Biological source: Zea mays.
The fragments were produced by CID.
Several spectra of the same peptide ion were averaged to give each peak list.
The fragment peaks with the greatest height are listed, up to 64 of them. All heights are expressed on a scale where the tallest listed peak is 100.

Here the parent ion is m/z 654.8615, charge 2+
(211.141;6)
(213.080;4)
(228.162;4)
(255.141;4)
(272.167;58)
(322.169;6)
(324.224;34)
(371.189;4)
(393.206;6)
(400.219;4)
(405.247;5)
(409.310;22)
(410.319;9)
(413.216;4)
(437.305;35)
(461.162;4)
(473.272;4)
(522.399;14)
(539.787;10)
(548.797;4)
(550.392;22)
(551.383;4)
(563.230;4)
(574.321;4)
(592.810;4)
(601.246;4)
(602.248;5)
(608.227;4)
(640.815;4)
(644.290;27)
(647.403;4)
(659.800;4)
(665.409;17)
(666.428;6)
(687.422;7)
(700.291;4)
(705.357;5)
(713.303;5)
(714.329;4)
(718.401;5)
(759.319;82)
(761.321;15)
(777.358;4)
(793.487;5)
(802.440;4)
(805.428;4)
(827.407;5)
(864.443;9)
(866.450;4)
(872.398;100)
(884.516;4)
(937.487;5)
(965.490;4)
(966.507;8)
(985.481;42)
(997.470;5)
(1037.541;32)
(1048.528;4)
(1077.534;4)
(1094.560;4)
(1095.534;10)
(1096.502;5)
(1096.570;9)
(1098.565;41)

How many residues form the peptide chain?
12 residues in total.

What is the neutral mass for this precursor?
Result 1307.708 Da; calc: (m/z − 1.00728) × 2.

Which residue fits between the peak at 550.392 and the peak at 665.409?
Gap 115.017: asparagine (N) with deamidation, residue mass 115.027.

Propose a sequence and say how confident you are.
PLLLLN(+0.98)GAEDPR (confidence 0.99)

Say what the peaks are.
mz,ion
872.398,y8
759.319,y7
272.167,y2
985.481,y9
1098.565,y10
437.305,b4
324.224,b3
1037.541,b10
644.290,y6
550.392,b5
409.310,a4
665.409,b6
522.399,a5
410.319,a4 13C
211.141,b2
255.141,y2-NH3
213.080,int DP
647.403,b6-H2O

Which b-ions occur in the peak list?
b2, b3, b4, b5, b6 and b10.